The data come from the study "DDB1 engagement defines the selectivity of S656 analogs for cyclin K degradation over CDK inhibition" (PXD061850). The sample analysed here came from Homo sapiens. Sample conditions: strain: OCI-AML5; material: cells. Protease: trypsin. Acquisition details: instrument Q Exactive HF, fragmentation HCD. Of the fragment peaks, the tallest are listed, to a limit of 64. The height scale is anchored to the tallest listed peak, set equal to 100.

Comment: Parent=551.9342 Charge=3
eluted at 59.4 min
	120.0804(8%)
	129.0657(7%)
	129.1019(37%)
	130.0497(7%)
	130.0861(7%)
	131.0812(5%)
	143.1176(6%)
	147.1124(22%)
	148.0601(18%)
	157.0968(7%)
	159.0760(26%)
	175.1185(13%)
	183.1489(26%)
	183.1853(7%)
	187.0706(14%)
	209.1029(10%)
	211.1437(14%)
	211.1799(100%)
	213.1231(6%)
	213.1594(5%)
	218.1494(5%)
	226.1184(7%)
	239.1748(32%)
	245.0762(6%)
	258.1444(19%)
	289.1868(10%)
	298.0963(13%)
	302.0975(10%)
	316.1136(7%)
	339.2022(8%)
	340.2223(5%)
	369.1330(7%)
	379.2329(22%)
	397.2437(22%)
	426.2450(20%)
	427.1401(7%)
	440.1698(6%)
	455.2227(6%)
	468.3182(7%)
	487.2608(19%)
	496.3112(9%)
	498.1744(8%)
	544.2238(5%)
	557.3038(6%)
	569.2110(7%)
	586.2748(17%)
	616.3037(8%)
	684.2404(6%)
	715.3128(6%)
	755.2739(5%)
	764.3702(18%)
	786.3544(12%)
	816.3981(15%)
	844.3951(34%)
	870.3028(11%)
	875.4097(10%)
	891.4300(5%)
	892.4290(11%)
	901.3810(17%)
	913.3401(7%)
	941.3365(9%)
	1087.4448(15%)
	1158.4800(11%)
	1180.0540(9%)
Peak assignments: 129.0657 [int. AG]; 129.1019 [y1-H2O]; 130.0861 [y1-NH3]; 131.0812 [int. TG-CO]; 147.1124 [y1]; 157.0968 [int. GV]; 159.0760 [int. TG]; 187.0706 [int. GE]; 209.1029 [int. HA]; 211.1799 [a2]; 218.1494 [y2]; 239.1748 [b2]; 245.0762 [int. ED]; 258.1444 [int. TGV]; 289.1868 [y3]; 298.0963 [int. C(cam)H]; 302.0975 [int. GED]; 316.1136 [int. EDA]; 340.2223 [b3]; 369.1330 [int. C(cam)HA]; 379.2329 [b4-H2O]; 397.2437 [b4]; 426.2450 [y4]; 427.1401 [int. EC(cam)H]; 440.1698 [int. C(cam)HAA]; 468.3182 [a5]; 496.3112 [b5]; 498.1744 [int. AEC(cam)H]; 544.2238 [y10++]; 586.2748 [y5]; 715.3128 [y6]; 786.3544 [y7]; 901.3810 [y8]; 1087.4448 [y10]; 1158.4800 [y11]
Best match: (+26)-VLTGVAGEDAEC(cam)HAAK (confidence 85%)
Mods: an acetaldehyde adduct on the N-terminus and carbamidomethylation on C12; Calculated mass: 1652.7828 Da; Share of listed intensity explained: 63%; Protein match: Importin-7 (IPO7, O95373); Position in protein: 725-740; Observed mass: 1652.781 Da; Residues the ladder does not order: V1-L2, G7-E8